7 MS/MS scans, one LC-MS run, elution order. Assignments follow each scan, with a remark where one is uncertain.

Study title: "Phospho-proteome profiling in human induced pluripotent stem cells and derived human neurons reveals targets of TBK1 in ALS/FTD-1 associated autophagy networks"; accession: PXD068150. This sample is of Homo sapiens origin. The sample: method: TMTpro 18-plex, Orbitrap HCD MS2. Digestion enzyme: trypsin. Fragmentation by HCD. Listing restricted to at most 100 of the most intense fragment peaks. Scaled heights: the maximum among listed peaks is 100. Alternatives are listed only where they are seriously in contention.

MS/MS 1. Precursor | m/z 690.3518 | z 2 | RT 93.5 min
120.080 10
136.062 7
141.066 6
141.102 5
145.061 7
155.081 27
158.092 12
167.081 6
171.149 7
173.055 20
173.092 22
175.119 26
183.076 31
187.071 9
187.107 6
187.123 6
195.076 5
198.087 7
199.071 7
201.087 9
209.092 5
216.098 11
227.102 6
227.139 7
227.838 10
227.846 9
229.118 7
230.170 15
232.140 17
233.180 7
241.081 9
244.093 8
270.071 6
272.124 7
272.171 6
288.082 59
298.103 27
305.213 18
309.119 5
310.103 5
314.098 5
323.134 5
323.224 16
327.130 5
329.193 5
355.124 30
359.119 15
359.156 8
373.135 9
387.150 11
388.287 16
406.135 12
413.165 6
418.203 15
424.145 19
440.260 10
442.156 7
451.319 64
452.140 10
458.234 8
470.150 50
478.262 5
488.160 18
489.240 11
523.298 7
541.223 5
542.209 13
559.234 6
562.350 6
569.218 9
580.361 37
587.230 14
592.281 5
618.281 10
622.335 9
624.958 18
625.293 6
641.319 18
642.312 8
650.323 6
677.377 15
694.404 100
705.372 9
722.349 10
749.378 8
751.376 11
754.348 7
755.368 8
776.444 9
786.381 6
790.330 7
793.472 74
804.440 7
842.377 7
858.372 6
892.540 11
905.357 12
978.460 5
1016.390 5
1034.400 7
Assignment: EADGDVVNEK(tmtpro) (0.99)
Modifications: a TMTpro tag on K10; Backbone bonds with an ion: 7 of 9; Protein: Arginine/serine-rich protein PNISR (PNISR, Q8TF01); Neutral mass: 1378.689 Da
Assignments:
- 451.319: y1
- 580.361: y2
- 694.404: y3
- 793.472: y4
- 892.540: y5
- 201.087: b2
- 373.135: b4
- 488.160: b5
- 587.230: b6
- 562.350: y2-H2O
- 677.377: y3-NH3
- 776.444: y4-NH3
- 183.076: b2-H2O
- 298.103: b3-H2O
- 355.124: b4-H2O
- 470.150: b5-H2O
- 569.218: b6-H2O
- 173.092: a2
- 559.234: a6
- 145.061: internal-DG-CO
- 173.055: internal-DG
- 187.071: internal-AD
- 216.098: internal-NE-CO
- 244.093: internal-NE
- 272.124: internal-GDV
- 288.082: internal-DGD
- 359.119: internal-ADGD
- 387.150: internal-DGDV
- 305.213: whole tag

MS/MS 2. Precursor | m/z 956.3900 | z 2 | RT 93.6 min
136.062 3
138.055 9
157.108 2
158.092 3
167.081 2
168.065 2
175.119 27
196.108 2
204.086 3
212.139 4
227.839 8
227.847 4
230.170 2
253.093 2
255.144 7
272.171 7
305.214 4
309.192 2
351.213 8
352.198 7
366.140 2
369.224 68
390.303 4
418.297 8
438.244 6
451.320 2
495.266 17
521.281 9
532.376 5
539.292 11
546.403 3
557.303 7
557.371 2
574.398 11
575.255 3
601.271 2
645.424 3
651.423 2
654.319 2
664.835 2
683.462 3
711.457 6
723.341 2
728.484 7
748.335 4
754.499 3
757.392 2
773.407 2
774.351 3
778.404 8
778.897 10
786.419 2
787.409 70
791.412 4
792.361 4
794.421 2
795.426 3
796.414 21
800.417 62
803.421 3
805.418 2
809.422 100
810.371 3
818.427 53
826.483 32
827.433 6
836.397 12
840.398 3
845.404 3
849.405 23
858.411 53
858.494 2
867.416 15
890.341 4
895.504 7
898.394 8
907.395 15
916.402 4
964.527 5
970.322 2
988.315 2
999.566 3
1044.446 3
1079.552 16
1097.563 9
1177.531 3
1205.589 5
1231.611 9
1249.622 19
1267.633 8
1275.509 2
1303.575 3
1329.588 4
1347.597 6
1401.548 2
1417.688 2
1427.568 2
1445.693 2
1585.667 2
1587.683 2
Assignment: (tmtpro)-IRHDS(ph)S(ph)DTS(ph)PPR (0.98)
Modifications: a TMTpro tag on the N-terminus, phosphorylation on S5, phosphorylation on S6 and phosphorylation on S9; Backbone bonds with an ion: 8 of 11; Protein: BUD13 homolog (BUD13, Q9BRD0); Neutral mass: 1910.765 Da
Assignments:
- 175.119: y1
- 272.171: y2
- 369.224: y3
- 418.297: b1
- 574.398: b2
- 711.457: b3
- 826.483: b4
- 1275.509: b7
- 157.108: y1-H2O
- 158.092: y1-NH3
- 255.144: y2-NH3
- 351.213: y3-H2O
- 352.198: y3-NH3
- 438.244: y4-H3PO4
- 539.292: y5-H3PO4
- 654.319: y6-H3PO4
- 988.315: y8-H3PO4
- 557.371: b2-NH3
- 895.504: b5-H3PO4
- 1177.531: b7-H3PO4
- 390.303: a1
- 546.403: a2
- 683.462: a3
- 907.395: prec-H3PO4²⁺
- 305.214: whole tag

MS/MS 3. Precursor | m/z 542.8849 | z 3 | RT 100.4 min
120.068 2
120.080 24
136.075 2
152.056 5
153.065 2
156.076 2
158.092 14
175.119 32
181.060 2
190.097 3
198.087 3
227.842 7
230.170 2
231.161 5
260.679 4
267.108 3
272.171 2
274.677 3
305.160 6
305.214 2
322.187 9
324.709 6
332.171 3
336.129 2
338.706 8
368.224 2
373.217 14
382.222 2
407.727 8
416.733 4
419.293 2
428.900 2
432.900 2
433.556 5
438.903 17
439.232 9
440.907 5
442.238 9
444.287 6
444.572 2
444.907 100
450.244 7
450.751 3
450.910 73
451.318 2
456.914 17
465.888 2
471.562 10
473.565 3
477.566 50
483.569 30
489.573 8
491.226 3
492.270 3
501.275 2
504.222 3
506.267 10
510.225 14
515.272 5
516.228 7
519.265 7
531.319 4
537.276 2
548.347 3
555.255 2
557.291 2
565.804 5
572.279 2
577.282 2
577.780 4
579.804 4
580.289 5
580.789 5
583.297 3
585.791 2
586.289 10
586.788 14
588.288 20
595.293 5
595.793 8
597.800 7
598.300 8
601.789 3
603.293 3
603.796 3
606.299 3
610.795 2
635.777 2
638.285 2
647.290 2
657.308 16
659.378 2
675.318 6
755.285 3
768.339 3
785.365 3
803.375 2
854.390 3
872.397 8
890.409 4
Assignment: (tmtpro)-RSQS(ph)S(ph)S(ph)QFR (0.99)
Modifications: a TMTpro tag on the N-terminus, phosphorylation on S4, phosphorylation on S5 and phosphorylation on S6; Backbone bonds with an ion: 6 of 8; Protein: Serine/threonine-protein phosphatase 2A 56 kDa regulatory subunit epsilon isoform (PPP2R5E, Q16537); Neutral mass: 1625.633 Da
Assignments:
- 175.119: y1
- 322.187: y2
- 450.244: y3
- 231.161: b1²⁺
- 548.347: b2
- 274.677: b2²⁺
- 338.706: b3²⁺
- 158.092: y1-NH3
- 305.160: y2-NH3
- 519.265: y4-H3PO4
- 531.319: b2-NH3
- 659.378: b3-NH3
- 373.217: b4-H3PO4²⁺
- 510.225: prec-H3PO4³⁺
- 120.080: imm. F
- 305.214: whole tag

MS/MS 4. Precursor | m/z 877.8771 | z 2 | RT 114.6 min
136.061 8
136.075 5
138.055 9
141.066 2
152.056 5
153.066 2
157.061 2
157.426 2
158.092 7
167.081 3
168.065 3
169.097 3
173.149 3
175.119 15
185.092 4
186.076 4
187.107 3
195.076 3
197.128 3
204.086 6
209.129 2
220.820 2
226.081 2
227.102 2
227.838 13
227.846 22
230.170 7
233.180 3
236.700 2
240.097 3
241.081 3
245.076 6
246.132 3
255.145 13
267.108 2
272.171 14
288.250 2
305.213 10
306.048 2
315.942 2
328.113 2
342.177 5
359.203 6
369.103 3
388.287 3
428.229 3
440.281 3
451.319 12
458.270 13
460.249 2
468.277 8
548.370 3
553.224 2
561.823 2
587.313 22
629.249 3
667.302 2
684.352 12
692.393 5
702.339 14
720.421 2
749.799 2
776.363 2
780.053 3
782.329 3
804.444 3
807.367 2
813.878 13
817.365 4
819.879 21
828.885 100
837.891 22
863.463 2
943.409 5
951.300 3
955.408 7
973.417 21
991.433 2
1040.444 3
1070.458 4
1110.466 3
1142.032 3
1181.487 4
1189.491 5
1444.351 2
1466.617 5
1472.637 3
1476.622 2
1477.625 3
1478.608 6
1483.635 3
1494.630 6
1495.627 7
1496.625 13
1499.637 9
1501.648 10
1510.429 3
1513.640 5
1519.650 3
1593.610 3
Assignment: (tmtpro)-YTDSS(ph)DDEVSPR (0.50); else (tmtpro)-YTDS(ph)SDDEVSPR (0.45)
The fragments leave the site open.
Protein: S-adenosylhomocysteine hydrolase-like protein 1 (AHCYL1, O43865); Neutral mass: 1753.740 Da
Assignments under the best match:
- 175.119: y1
- 272.171: y2
- 359.203: y3
- 458.270: y4
- 587.313: y5
- 702.339: y6
- 817.365: y7
- 468.277: b1
- 684.352: b3
- 158.092: y1-NH3
- 255.145: y2-NH3
- 342.177: y3-NH3
- 973.417: y9-H3PO4
- 1189.491: y11-H3PO4
- 1070.458: b7-H3PO4
- 440.281: a1
- 828.885: prec-H3PO4²⁺
- 167.081: internal-SP-H2O
- 169.097: internal-VS-H2O
- 185.092: internal-SP
- 187.107: internal-VS
- 245.076: internal-DE
- 136.075: imm. Y
- 305.213: whole tag

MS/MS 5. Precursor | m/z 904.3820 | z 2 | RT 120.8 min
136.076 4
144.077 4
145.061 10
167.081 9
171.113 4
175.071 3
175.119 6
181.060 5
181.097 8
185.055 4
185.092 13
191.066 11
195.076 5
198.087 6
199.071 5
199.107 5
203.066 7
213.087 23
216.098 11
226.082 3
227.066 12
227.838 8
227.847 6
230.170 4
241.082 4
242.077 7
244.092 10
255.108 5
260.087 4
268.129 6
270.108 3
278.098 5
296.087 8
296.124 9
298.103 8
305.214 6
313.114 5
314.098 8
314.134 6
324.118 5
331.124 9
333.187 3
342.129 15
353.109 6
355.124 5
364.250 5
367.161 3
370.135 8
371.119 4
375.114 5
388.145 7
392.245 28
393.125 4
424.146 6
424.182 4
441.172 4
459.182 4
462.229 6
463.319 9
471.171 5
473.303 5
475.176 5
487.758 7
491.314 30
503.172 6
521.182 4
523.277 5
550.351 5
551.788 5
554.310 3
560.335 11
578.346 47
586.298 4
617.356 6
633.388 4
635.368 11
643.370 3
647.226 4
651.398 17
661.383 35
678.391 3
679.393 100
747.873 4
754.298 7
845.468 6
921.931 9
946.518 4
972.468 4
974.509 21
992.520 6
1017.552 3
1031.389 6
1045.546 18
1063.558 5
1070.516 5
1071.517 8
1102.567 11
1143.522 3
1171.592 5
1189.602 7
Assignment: (tmtpro)-SVSTPS(ph)EAGSQDSGD (0.98)
Modifications: a TMTpro tag on the N-terminus and phosphorylation on S6; Backbone bonds with an ion: 9 of 14; Neutral mass: 1806.749 Da; Peptide ends: one end was not made by the enzyme
Assignments:
- 191.066: y2
- 278.098: y3
- 393.125: y4
- 521.182: y5
- 392.245: b1
- 491.314: b2
- 578.346: b3
- 679.393: b4
- 1143.522: b8
- 260.087: y3-H2O
- 375.114: y4-H2O
- 503.172: y5-H2O
- 647.226: y7-H2O
- 1031.389: y11-H3PO4
- 473.303: b2-H2O
- 560.335: b3-H2O
- 661.383: b4-H2O
- 845.468: b6-H3PO4
- 974.509: b7-H3PO4
- 1045.546: b8-H3PO4
- 1102.567: b9-H3PO4
- 1189.602: b10-H3PO4
- 364.250: a1
- 463.319: a2
- 550.351: a3
- 651.398: a4
- 145.061: internal-GS
- 171.113: internal-TP-CO
- 175.071: internal-DS-CO
- 181.097: internal-TP-H2O
- 185.055: internal-DS-H2O
- 198.087: internal-SQ-H2O
- 199.107: internal-TP
- 203.066: internal-DS
- 216.098: internal-SQ
- 244.092: internal-QD
- 313.114: internal-SQD-H2O
- 331.124: internal-SQD
- 388.145: internal-GSQD
- 305.214: whole tag

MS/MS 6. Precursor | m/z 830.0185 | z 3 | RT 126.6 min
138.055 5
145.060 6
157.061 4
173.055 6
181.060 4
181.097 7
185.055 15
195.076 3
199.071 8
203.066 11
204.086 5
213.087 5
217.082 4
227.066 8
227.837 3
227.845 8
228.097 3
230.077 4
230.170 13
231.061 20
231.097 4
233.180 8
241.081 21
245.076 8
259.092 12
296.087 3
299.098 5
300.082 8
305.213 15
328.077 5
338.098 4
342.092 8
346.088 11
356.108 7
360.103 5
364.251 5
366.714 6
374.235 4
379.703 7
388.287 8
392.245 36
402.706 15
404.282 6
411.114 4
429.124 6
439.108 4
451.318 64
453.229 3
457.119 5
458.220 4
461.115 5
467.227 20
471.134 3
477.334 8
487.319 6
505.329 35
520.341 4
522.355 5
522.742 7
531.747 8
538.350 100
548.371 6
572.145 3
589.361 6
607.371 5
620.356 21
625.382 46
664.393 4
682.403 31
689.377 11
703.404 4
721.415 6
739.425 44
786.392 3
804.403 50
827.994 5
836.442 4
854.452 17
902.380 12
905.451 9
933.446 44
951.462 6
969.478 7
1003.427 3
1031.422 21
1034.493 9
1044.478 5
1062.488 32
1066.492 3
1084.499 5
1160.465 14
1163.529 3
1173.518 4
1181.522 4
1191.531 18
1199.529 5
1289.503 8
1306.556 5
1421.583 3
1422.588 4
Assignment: (tmtpro)-SLDS(ph)DEEEDDDDGGSSK(tmtpro) (0.99)
Modifications: a TMTpro tag on the N-terminus, phosphorylation on S4 and a TMTpro tag on K17; Backbone bonds with an ion: 15 of 16; Protein: CD2 antigen cytoplasmic tail-binding protein 2 (CD2BP2, O95400); Neutral mass: 2487.034 Da; Peptide ends: one end was not made by the enzyme
Assignments:
- 451.318: y1
- 538.350: y2
- 625.382: y3
- 682.403: y4
- 739.425: y5
- 854.452: y6
- 969.478: y7
- 1084.499: y8
- 1199.529: y9
- 392.245: b1
- 505.329: b2
- 620.356: b3
- 902.380: b5
- 1031.422: b6
- 1160.465: b7
- 1289.503: b8
- 520.341: y2-H2O
- 607.371: y3-H2O
- 664.393: y4-H2O
- 721.415: y5-H2O
- 836.442: y6-H2O
- 951.462: y7-H2O
- 1066.492: y8-H2O
- 1181.522: y9-H2O
- 487.319: b2-H2O
- 689.377: b4-H3PO4
- 804.403: b5-H3PO4
- 933.446: b6-H3PO4
- 1062.488: b7-H3PO4
- 1191.531: b8-H3PO4
- 1306.556: b9-H3PO4
- 1421.583: b10-H3PO4
- 364.251: a1
- 477.334: a2
- 1003.427: a6
- 145.060: internal-GS
- 173.055: internal-DG
- 203.066: internal-DD-CO
- 217.082: internal-DE-CO
- 227.066: internal-DE-H2O
- 230.077: internal-DGG
- 231.061: internal-DD
- 231.097: internal-EE-CO
- 241.081: internal-EE-H2O
- 245.076: internal-DE
- 259.092: internal-EE
- 342.092: internal-EDD-H2O
- 346.088: internal-DDD
- 360.103: internal-EDD
- 461.115: internal-DDDD
- 305.213: whole tag
- 1422.588: b10-H3PO4 M+1

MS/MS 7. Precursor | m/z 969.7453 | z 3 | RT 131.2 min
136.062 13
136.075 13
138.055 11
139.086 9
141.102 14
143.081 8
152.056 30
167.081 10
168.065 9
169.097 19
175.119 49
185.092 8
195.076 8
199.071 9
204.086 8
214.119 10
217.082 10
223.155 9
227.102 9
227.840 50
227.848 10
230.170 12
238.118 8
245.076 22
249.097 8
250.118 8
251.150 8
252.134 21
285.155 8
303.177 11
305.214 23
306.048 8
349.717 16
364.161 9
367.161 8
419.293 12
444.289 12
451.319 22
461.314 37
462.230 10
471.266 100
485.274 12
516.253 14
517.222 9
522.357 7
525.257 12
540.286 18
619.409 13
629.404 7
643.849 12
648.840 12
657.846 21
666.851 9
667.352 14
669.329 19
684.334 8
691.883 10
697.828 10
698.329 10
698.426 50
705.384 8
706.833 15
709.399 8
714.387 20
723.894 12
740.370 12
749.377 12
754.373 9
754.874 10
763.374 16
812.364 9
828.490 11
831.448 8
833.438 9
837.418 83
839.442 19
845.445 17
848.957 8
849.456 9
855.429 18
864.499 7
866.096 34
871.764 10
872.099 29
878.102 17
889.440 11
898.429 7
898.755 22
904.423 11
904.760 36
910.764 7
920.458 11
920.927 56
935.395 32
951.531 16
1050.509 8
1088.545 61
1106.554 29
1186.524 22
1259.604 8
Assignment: (tmtpro)-RPAS(ph)PSS(ph)PEHLPAT(ph)PAES(ph)PAQR (0.70); else (tmtpro)-RPAS(ph)PS(ph)SPEHLPAT(ph)PAES(ph)PAQR (0.30)
The fragments leave the site open.
Protein: Sin3 histone deacetylase corepressor complex component SDS3 (SUDS3, Q9H7L9); Neutral mass: 2906.214 Da
Assignments under the best match:
- 175.119: y1
- 303.177: y2
- 471.266: y4
- 935.395: y8
- 461.314: b1
- 629.404: b3
- 812.364: b11²⁺
- 540.286: y5-H3PO4
- 669.329: y6-H3PO4
- 740.370: y7-H3PO4
- 837.418: y8-H3PO4
- 1186.524: y11-H3PO4
- 698.426: b4-H3PO4
- 349.717: b4-H3PO4²⁺
- 525.257: b7-H3PO4²⁺
- 706.833: b10-H3PO4²⁺
- 763.374: b11-H3PO4²⁺
- 364.161: internal-PEH
- 305.214: whole tag